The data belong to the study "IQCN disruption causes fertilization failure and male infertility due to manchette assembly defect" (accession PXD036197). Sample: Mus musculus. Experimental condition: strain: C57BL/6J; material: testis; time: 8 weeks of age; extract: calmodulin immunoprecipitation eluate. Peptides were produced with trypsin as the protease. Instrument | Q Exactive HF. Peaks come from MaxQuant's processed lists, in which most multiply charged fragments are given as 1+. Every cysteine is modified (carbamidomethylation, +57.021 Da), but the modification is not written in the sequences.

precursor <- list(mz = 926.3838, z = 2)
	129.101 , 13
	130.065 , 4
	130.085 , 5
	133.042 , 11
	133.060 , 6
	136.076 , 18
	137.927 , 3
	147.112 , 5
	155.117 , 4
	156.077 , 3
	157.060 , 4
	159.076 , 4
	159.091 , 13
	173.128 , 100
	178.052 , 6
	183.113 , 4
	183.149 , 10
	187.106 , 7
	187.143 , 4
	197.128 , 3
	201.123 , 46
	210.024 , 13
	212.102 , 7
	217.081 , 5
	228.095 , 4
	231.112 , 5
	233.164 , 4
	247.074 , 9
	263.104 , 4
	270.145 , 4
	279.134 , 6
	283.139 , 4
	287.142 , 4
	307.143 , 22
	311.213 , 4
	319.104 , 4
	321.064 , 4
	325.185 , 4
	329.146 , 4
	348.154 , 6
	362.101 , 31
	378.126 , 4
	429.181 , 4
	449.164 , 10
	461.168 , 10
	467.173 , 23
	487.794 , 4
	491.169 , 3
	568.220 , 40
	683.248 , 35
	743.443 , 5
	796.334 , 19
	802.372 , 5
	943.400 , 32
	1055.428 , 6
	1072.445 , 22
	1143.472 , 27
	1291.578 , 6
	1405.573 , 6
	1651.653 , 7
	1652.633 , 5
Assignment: TVMDDFAQ[Deamidated]FLDTCCK
Match confidence: 99%
Elemental formula: C78H118N18O28S3
Error: +0.3 ppm
Matched intensity: 72%
Cleavages seen: 11 of 14
Protein: Albumin (Alb, P07724)
Precursor neutral mass: 1850.753 Da
Identified fragments: 129.101 = y1-H2O | 130.085 = y1-NH3 | 133.042 = imm(C(cam)) | 147.112 = y1 | 173.128 = a2 | 183.113 = b2-H2O | 201.123 = b2 | 217.081 = int(DT) | 247.074 = int(MD) | 263.104 = int(DF) | 307.143 = y2 | 348.154 = int(FAQ[Deamidated]) | 362.101 = int(MDD) | 378.126 = int(DDF) | 429.181 = b4-H2O | 449.164 = y3-H2O | 461.168 = int(VMDD) | 467.173 = y3 | 568.220 = y4 | 683.248 = y5 | 796.334 = y6 | 943.400 = y7 | 1072.445 = y8 | 1143.472 = y9 | 1405.573 = y11 | 1651.653 = y13